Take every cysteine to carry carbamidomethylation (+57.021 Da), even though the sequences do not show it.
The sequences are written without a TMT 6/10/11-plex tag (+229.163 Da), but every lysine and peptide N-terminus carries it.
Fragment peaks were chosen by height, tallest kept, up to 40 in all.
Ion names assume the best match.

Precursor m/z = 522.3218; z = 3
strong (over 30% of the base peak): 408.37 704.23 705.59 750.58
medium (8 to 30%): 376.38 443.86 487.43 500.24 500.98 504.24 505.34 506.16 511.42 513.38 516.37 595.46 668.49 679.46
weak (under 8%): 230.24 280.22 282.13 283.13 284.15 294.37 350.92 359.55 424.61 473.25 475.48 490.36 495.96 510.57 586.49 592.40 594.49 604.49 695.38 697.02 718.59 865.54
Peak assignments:
  376.38 y1
  505.34 y2
  592.40 y3
  679.46 y4
  750.58 y5
  865.54 y6
  294.37 b1(2+)
  350.92 b2(2+)
  408.37 b3(2+)
  443.86 b4(2+)
  595.46 b7(2+)
  586.49 b7-H2O(2+)
  487.43 b5(2+) or y2-H2O
  516.37 precursor-H2O(3+)
Sequence: KLDASSEK (99%)
Chemical formula: C60[13C]12H124N13[15N]3O21
Monoisotopic mass: 1563.9441 Da
Mass error: -0.3 ppm
Matched intensity: 44%
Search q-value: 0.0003
From protein: Jerky protein homolog (JRK, O75564)
Neutral mass: 1563.944 Da
Order not shown by the fragments: none

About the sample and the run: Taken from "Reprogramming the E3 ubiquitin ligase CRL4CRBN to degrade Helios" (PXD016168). Biological source: Homo sapiens. The sample: run type: fraction series; strain: Jurkat; material: cells; health: T-cell acute lymphoblastic leukemia cell line; time: 4 hours; tmt channels: vehicle (DMSO) x3, ALV1 1 µM, ALV2 1 µM; fraction: 13. Enzymatic digestion was performed using trypsin. Precursors were fragmented using CID; instrument: Orbitrap Fusion Lumos. Fragment tolerance: 0.5 m/z.